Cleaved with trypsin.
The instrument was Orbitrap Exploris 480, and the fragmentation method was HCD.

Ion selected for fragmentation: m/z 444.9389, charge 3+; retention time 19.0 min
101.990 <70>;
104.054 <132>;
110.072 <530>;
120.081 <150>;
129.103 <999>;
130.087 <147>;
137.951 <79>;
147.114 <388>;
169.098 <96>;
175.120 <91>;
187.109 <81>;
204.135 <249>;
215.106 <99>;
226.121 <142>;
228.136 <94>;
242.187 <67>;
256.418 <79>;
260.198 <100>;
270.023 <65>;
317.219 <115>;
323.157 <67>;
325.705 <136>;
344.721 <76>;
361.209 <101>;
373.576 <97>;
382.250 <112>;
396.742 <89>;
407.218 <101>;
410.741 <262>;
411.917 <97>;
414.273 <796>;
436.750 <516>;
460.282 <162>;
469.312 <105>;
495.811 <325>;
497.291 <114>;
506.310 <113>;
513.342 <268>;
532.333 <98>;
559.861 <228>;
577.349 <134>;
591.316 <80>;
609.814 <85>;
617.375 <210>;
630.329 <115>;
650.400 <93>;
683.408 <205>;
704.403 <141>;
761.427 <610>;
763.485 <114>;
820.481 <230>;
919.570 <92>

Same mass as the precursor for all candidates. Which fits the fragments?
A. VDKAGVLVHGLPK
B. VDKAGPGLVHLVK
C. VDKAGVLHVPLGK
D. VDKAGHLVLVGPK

Choice C, VDKAGVLHVPLGK.

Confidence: near certain
Fragment matches:
110.07	immonium H
129.10	y1-H2O
130.09	y1-NH3
147.11	y1
187.11	a2
204.14	y2
215.11	b2
228.14	internal AGV
317.22	y3
325.71	y6²⁺
373.58	y11³⁺
382.25	y7²⁺
410.74	b8²⁺
411.92	y12³⁺
414.27	y4
460.28	y9²⁺
495.81	y10²⁺
513.34	y5
559.86	y11²⁺
617.38	y12²⁺
650.40	y6
683.41	b7
763.49	y7
820.48	b8
919.57	y9